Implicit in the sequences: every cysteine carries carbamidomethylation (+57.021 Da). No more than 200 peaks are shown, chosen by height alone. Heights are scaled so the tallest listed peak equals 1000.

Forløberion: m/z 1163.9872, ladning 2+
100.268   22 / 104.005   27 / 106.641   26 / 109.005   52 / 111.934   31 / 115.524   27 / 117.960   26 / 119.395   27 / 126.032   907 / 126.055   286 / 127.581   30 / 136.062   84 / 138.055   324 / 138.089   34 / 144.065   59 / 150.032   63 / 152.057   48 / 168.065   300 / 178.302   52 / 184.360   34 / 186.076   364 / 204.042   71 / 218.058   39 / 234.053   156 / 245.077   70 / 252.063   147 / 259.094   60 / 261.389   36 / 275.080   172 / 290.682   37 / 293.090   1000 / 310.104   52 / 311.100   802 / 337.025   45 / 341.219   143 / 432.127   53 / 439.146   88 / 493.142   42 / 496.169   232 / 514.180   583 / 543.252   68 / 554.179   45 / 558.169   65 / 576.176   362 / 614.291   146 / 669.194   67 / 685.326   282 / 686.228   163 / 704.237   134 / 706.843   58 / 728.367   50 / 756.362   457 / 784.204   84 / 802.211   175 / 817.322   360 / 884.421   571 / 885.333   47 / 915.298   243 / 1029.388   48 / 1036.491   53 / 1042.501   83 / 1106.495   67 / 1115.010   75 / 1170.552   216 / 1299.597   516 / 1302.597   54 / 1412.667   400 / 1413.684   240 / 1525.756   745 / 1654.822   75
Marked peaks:
m/z 245.077: int. DE
m/z 259.094: int. EE
m/z 493.142: y4
m/z 543.252: b4
m/z 576.176: y5-H3PO4
m/z 614.291: b5
m/z 685.326: b6
m/z 704.237: y6-H3PO4
m/z 706.843: b13(2+)
m/z 728.367: a7
m/z 756.362: b7
m/z 784.204: y6-H2O
m/z 802.211: y6
m/z 817.322: y7-H3PO4
m/z 884.421: b8
m/z 915.298: y7
m/z 1042.501: b10
m/z 1115.010: precursor-H3PO4(2+)
m/z 1170.552: b11
m/z 1299.597: b12
m/z 1412.667: b13
m/z 1525.756: b14
Call: RQEEAAAQGTQEIIQT(+79.97)DEDD (prob. 98%)
Modified residues: phosphorylation on T16
Chemical formula: C89H144N27O44P
Calculated monoisotopic mass: 2325.9598 Da
Error: +0.0 ppm
Precursor neutral mass: 2325.960 Da

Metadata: Material from Exaiptasia diaphana was analysed. Recorded for this sample: material: whole anemones; extract: TiO2 phosphopeptide enrichment after high pH fractionation. Proteolysis: trypsin. The peak lists were processed by MaxQuant, which moves fragments of known charge to their 1+ m/z.